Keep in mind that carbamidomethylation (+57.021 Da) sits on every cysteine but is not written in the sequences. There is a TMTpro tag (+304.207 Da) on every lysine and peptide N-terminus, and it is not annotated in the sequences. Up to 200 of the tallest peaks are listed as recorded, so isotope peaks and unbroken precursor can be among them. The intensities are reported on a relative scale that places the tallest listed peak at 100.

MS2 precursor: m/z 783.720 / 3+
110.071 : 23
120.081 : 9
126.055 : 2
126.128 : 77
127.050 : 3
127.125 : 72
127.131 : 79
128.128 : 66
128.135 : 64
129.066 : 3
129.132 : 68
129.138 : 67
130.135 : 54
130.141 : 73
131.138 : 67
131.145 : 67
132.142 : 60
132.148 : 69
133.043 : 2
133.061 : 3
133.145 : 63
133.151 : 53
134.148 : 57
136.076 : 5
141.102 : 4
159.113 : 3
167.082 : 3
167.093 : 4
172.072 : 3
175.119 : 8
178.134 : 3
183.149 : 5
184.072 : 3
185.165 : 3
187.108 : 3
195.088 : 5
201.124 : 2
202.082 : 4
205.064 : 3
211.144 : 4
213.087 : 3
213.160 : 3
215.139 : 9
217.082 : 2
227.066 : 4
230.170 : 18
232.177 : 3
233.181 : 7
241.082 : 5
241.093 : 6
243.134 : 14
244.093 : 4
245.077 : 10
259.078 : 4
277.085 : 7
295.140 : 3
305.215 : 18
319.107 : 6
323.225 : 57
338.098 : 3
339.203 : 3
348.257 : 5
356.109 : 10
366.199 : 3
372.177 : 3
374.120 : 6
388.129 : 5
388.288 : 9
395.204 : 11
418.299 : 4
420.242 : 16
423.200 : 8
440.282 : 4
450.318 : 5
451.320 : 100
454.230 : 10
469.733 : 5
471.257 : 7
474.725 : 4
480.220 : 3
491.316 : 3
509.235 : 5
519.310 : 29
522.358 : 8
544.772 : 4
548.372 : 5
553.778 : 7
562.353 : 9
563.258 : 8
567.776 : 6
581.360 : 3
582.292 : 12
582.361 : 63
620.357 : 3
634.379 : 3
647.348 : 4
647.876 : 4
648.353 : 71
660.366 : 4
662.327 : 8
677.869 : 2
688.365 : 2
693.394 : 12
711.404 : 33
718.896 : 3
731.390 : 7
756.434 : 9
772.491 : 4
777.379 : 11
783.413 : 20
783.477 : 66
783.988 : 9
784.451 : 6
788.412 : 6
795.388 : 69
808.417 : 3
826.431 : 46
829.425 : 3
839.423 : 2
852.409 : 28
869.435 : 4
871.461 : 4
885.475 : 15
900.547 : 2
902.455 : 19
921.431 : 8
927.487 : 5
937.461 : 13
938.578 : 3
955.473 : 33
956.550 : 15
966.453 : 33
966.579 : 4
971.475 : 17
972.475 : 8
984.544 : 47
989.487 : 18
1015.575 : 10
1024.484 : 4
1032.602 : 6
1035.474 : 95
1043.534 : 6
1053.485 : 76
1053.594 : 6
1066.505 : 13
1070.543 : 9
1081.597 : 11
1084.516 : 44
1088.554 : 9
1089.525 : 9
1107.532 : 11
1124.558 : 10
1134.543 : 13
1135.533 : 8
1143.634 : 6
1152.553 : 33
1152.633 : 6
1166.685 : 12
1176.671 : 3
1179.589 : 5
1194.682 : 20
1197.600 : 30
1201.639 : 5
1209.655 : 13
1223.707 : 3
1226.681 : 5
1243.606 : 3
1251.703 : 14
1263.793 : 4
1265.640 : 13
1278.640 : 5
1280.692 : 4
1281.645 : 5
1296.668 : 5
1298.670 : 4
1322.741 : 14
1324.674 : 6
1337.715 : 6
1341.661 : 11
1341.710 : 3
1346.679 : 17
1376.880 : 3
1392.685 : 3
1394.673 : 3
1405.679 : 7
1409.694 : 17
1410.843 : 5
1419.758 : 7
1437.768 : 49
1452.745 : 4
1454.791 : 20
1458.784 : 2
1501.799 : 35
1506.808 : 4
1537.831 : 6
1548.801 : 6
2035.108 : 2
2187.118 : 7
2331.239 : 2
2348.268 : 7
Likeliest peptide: DVEM[Oxidation]GNSVIEEN[Deamidated]EMK, probability 0.99
Monoisotopic mass: 2348.1373 Da | Explained intensity: 67% | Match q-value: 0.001 | Source protein: Excitatory amino acid transporter 1 (Slc1a3, P24942) | Species: Rattus norvegicus
Annotation: y1 451.320, y2 582.361, y3 711.404, y4 826.431, y5 955.473, y6 1084.516, y7 1197.600, y8 1296.668, b1 420.242, b2 519.310, b3 648.353, b4 795.388, b5 852.409, b6 966.453, b7 1053.485, b8 1152.553, b9 1265.640, b10 1394.673, y3-H2O 693.394, y4-H2O 808.417, y5-H2O 937.461, y6-H2O 1066.505, y7-H2O 1179.589, b4-CH4SO 731.390, b4-H2O 777.379, b5-CH4SO 788.412, b6-CH4SO 902.455, b7-CH4SO 989.487, b7-H2O 1035.474, b8-CH4SO 1088.554, b8-H2O 1134.543, b9-CH4SO 1201.639, a2 491.316, a3 620.357, a8 1124.558, internal SV-CO 159.113, internal GN 172.072, internal NS-H2O 184.072, internal VI-CO 185.165, internal SV 187.108, internal NS 202.082, internal M[Oxidation]G 205.064, internal VI 213.160, internal IE-CO 215.139, internal EN[Deamidated]-CO 217.082, internal EN[Deamidated]-H2O 227.066, internal IE 243.134, internal EN[Deamidated] 245.077, internal EM[Oxidation] 277.085, internal M[Oxidation]GN 319.107, internal EEN[Deamidated]-H2O 356.109, internal IEE 372.177, internal EEN[Deamidated] 374.120, tag ion 305.215, reporter ion 126.128, reporter ion 127.125, reporter ion 127.131, reporter ion 128.128, reporter ion 128.135, reporter ion 129.132, reporter ion 129.138, reporter ion 130.135, reporter ion 130.141, reporter ion 131.138, reporter ion 131.145, reporter ion 132.142, reporter ion 132.148, reporter ion 133.145, reporter ion 133.151, reporter ion 134.148

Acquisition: The specimen is from Rattus norvegicus. Recorded for this sample: material: hippocampus; time: young adult (8 weeks old at start); tmt mix: ethanol gavage and water gavage rats; fraction: 4. Enzymatic digestion was performed using trypsin. Spectrometer: Q Exactive HF.